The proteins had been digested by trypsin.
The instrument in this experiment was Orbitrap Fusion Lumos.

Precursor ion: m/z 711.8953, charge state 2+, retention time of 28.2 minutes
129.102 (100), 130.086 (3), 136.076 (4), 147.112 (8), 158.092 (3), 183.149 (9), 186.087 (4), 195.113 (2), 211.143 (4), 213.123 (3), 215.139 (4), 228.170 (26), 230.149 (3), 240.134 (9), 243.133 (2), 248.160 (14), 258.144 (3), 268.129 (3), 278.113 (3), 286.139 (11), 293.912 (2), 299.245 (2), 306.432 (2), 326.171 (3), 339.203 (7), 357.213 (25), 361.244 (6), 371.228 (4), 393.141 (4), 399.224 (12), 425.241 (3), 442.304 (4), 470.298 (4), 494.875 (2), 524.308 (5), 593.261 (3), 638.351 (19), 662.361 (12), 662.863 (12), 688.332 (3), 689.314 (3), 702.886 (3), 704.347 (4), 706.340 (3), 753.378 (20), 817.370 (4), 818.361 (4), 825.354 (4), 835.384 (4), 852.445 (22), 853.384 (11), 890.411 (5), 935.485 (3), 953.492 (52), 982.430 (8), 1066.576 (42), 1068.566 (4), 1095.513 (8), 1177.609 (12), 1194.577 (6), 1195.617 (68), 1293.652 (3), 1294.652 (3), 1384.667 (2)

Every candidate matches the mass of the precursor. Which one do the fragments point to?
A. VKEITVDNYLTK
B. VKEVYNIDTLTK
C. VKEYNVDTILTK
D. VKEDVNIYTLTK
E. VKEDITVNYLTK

A, peptide VKEITVDNYLTK.

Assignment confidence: firm
Peak labels: y1 147.112, y2 248.160, y3 361.244, y4 524.308, y5 638.351, y6 753.378, y7 852.445, y8 953.492, y9 1066.576, y10 1195.617, y11++ 662.361, b2 228.170, b3 357.213, b4 470.298, y1-H2O 129.102, y1-NH3 130.086, y2-H2O 230.149, y8-H2O 935.485, y10-H2O 1177.609, b2-NH3 211.143, b3-H2O 339.203, a4 442.304, precursor-H2O++ 702.886, int. IT 215.139, int. KE-H2O 240.134, int. EI 243.133, int. KE 258.144, int. NY 278.113, int. KEI 371.228, int. DNY 393.141, imm Y 136.076, y11++ 13C 662.863